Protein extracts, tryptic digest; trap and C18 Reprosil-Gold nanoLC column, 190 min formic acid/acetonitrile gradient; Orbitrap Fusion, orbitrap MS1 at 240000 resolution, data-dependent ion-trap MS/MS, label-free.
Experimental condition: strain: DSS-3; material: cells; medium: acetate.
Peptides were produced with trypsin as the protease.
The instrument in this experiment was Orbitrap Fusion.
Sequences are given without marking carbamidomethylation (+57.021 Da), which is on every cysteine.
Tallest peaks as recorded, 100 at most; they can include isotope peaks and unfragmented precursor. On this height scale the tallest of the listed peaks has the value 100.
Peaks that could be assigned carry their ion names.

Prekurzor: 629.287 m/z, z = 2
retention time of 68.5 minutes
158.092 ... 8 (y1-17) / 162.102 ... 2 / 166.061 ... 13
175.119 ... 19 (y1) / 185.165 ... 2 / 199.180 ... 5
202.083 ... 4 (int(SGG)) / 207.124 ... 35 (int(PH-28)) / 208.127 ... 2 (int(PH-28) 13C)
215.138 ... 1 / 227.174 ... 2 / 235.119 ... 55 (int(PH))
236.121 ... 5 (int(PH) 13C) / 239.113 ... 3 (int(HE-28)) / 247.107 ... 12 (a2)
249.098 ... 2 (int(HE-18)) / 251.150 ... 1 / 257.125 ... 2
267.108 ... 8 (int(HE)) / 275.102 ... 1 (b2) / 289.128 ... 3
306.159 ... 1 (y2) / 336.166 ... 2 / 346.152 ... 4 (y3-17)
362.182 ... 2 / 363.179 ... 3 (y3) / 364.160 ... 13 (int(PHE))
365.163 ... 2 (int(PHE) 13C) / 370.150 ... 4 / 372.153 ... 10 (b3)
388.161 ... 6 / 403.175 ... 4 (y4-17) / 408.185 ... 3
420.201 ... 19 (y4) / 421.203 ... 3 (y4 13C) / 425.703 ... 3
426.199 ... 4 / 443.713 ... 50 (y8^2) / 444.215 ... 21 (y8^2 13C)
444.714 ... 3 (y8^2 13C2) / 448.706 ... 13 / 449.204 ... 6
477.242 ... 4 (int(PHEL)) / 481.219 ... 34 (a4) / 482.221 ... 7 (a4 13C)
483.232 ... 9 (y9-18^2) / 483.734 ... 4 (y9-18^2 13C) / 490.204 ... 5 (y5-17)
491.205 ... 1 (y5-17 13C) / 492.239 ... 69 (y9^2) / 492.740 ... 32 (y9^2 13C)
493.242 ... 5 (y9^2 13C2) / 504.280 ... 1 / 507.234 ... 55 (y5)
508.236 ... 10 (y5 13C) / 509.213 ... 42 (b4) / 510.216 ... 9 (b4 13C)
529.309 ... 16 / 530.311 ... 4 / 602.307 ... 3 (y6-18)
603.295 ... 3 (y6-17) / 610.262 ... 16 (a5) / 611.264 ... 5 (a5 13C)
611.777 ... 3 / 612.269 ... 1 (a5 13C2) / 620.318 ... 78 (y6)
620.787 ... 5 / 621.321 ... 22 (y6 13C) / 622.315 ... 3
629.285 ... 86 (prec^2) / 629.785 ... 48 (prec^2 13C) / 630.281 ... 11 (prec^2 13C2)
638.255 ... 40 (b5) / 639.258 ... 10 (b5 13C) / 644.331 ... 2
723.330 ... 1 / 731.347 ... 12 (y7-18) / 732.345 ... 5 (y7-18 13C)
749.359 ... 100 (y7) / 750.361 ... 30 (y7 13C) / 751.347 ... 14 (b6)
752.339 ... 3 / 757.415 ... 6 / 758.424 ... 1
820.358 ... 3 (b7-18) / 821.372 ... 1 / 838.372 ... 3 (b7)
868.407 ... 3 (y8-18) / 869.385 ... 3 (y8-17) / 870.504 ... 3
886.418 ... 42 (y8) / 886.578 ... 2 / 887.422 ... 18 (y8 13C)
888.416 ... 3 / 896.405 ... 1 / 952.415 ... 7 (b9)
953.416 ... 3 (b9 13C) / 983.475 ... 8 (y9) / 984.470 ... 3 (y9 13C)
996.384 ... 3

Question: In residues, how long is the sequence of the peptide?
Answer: Residues: 11.

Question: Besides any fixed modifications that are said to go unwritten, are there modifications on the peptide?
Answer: Reportable modification: yes; cyclisation to pyroglutamate on the N-terminus.

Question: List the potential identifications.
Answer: [Gln->pyro-Glu]-QYPHELSGGMR
Match confidence: 0.99

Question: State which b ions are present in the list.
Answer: b2, b3, b4, b5, b6, b7 and b9.